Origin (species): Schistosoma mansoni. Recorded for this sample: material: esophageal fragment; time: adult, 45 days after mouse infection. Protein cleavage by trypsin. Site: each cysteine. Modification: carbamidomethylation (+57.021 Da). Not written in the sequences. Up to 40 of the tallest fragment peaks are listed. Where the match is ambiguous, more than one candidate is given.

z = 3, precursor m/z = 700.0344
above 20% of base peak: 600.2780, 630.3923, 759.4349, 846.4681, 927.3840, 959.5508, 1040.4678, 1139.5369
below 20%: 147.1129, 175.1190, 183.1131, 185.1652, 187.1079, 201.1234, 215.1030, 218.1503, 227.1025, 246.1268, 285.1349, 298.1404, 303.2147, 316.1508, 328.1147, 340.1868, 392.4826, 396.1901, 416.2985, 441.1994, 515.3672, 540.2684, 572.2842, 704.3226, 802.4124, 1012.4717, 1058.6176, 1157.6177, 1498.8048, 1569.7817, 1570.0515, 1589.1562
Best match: DVTFHPDDIVISEDVIKR
Certainty: near certain, 99%
Elemental formula: C93H148N24O31
Calculated mass: 2097.0742 Da
Matched intensity: 85%
Backbone bonds with an ion: 13 of 17
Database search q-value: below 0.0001
Interpreted peaks:
  175.1190 y1
  303.2147 y2
  416.2985 y3
  515.3672 y4
  630.3923 y5
  759.4349 y6
  846.4681 y7
  959.5508 y8
  1058.6176 y9
  1498.8048 y13
  215.1030 b2
  316.1508 b3
  600.2780 b5
  927.3840 b8
  1040.4678 b9
  1139.5369 b10
  298.1404 b3-H2O
  187.1079 a2
  572.2842 a5
  1012.4717 a9
  183.1131 internal-VT-H2O
  201.1234 internal-VT
  285.1349 internal-FH
  328.1147 internal-PDD
  441.1994 internal-PDDI
  540.2684 internal-PDDIV